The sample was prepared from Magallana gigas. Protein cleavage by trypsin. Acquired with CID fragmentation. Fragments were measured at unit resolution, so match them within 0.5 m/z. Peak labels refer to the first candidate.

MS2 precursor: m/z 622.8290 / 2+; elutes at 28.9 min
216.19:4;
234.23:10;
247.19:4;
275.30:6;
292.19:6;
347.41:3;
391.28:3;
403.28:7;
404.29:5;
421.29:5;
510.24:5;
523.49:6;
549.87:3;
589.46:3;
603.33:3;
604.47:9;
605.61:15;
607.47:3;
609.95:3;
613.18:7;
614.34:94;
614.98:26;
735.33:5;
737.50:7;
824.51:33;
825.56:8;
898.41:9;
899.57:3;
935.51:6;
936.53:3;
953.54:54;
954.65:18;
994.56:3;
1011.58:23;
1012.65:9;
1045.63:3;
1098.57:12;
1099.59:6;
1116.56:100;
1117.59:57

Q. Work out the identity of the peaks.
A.
m/z 234.23: y2
m/z 347.41: y3
m/z 510.24: y4
m/z 737.50: y6
m/z 824.51: y7
m/z 953.54: y8
m/z 1116.56: y9
m/z 292.19: b2
m/z 421.29: b3
m/z 735.33: b6
m/z 898.41: b7
m/z 1011.58: b8
m/z 1098.57: b9
m/z 216.19: y2-H2O
m/z 607.47: y5-NH3
m/z 935.51: y8-H2O
m/z 275.30: b2-NH3
m/z 403.28: b3-H2O
m/z 603.33: b5-H2O
m/z 604.47: b5-NH3
m/z 994.56: b8-NH3
m/z 825.56: y7 iso1
m/z 899.57: b7 iso1
m/z 954.65: y8 iso1
m/z 1012.65: b8 iso1
m/z 1117.59: y9 iso1

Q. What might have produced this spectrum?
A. {"KYESINYISK": 0.99}

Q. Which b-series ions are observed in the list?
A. b2, b3, b6, b7, b8 and b9.

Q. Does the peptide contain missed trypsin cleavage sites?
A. 1, after K1.

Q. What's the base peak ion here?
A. What appears at m/z 1116.56 is y9, namely the last 9 residues (YESINYISK), charge 1+.

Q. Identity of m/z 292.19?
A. The peak at m/z 292.19 is b2: the first 2 residues (KY), charge 1+.